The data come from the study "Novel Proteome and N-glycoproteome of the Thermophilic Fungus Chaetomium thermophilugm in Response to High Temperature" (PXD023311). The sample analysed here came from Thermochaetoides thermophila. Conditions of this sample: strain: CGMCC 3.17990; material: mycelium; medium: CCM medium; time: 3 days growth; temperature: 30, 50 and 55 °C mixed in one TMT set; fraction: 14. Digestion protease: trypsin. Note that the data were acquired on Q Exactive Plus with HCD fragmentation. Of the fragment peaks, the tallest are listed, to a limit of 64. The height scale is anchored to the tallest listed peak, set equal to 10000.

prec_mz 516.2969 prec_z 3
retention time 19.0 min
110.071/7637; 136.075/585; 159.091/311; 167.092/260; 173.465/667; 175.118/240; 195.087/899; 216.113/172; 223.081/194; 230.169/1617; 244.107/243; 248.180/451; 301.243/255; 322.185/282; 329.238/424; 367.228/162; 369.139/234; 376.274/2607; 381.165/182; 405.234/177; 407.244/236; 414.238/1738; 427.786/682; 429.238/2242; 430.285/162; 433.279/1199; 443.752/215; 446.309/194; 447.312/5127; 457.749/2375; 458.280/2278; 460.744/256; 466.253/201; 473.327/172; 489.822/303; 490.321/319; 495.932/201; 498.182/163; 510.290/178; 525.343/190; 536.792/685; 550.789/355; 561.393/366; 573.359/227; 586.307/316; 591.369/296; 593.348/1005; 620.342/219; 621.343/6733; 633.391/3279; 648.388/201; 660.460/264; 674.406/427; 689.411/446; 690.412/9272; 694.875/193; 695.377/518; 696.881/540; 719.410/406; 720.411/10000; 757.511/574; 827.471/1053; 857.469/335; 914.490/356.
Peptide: (+229.16)-VEYVHGWAK(+229.16) - 99%
Modifications: a TMT 6/10/11-plex tag on the N-terminus and a TMT 6/10/11-plex tag on K9; Elemental formula: C68[13C]8H113N15[15N]2O17; Explained intensity: 85%; Backbone bonds with an ion: 8 of 8; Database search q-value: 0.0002; Source protein: Glutathione reductase (CTHT_0001910, G0RZ70); Species: Chaetomium thermophilum; Precursor neutral mass: 1545.869 Da
Ion assignments:
376.274 → y1 +K(+229.16)
447.312 → y2 +A
633.391 → y3 +W
690.412 → y4 +G
827.471 → y5 +H
414.238 → y5++
329.238 → b1 +(+229.16)-V
458.280 → b2 +E
621.343 → b3 +Y
720.411 → b4 +V
857.469 → b5 +H
429.238 → b5++
914.490 → b6 +G
457.749 → b6++
550.789 → b7++ +W
586.307 → b8++ +A
536.792 → y7-NH3++
301.243 → a1
430.285 → a2
593.348 → a3
510.290 → parent-H2O+++
167.092 → int HG-CO
195.087 → int HG
216.113 → int GW-CO
244.107 → int GW
381.165 → int HGW
110.071 → immonium H
136.075 → immonium Y
159.091 → immonium W
230.169 → whole tag